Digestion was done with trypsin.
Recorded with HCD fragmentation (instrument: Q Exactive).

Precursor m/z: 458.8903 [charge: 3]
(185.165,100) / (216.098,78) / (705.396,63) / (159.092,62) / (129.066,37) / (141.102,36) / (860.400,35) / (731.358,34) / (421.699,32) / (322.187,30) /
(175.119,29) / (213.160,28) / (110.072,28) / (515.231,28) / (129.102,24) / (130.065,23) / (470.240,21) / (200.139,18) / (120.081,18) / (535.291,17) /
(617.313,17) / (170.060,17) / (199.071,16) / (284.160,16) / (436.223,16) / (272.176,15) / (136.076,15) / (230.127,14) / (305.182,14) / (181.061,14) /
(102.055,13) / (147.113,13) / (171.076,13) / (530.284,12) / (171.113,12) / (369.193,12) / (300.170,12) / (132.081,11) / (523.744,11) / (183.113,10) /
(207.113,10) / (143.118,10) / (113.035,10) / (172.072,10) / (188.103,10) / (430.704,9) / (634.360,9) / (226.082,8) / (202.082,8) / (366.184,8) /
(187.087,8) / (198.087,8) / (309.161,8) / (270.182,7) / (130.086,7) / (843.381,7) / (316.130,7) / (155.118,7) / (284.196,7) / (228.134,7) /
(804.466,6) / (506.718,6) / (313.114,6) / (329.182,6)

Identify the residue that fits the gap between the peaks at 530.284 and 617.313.
The gap comes to 87.029. The residue that fits is serine (S), residue mass 87.032.

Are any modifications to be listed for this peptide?
No modifications to list.

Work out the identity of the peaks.
- y1+, 175.119
- y2+, 322.187
- y3++, 230.127
- y4+, 530.284
- y5+, 617.313
- y5++, 309.161
- y6+, 731.358
- y6++, 366.184
- y7+, 860.400
- y7++, 430.704
- y8++, 523.744
- b2+, 216.098
- b3+, 329.182
- y7-NH3+, 843.381
- y7-H2O++, 421.699
- y8-NH3++, 515.231
- b2-H2O+, 198.087
- b2-NH3+, 199.071
- a2+, 188.103
- internal-NL-CO, 200.139
- internal-NS, 202.082
- internal-NL, 228.134
- internal-LW-CO, 272.176
- internal-LW, 300.170
- internal-WE, 316.130
- immonium E, 102.055
- immonium H, 110.072
- immonium F, 120.081
- immonium W, 159.092

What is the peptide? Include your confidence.
TNLWENSAHFR
Confidence in the match: 0.99
Other possibilities: -
Probably mixed in: LVAVVMGTK [z=2] - y1+ 147.113, b2+ 213.160, b3+ 284.196, y3+ 305.182, y4+ 436.223, y5+ 535.291, y6+ 634.360, y7+ 705.396, y8+ 804.466